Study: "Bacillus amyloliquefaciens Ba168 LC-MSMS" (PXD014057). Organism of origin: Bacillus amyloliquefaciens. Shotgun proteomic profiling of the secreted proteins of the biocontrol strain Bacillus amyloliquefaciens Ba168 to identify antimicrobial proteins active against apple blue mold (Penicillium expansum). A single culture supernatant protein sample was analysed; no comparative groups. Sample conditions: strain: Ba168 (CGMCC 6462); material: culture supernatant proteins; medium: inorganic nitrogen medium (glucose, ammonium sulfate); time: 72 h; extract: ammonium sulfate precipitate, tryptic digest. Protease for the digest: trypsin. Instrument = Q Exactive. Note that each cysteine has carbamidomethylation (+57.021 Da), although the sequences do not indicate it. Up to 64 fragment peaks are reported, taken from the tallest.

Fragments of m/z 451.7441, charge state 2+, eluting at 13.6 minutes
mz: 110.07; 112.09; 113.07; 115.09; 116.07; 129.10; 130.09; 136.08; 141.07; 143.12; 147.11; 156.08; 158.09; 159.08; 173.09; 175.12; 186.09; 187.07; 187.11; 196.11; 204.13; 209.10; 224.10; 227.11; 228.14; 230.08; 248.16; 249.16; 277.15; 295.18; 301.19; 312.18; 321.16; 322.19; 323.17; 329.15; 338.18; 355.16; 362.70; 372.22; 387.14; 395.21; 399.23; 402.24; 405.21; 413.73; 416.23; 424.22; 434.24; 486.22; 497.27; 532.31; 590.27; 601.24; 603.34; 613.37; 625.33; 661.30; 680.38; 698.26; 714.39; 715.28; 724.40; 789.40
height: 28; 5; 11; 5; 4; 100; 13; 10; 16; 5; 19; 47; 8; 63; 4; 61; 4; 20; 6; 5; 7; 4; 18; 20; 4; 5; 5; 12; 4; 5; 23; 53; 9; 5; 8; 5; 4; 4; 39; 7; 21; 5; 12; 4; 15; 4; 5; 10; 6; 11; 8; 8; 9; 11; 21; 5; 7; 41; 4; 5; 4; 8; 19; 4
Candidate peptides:
- LKAYDHR - 99%
Modified residues: none
Elemental formula: C40H63N13O11
Precursor error: -3.7 ppm
Bonds covered: 5 of 6
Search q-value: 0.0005
Order not fixed by the main ion series: Y4-D5
Annotated peaks: 110.07 Imm-H; 112.09 Imm-R-NH3; 136.08 Imm-Y; 158.09 y1-NH3; 175.12 y1; 312.18 y2; 395.21 y6(2+); 590.27 y4; 661.30 y5; 789.40 y6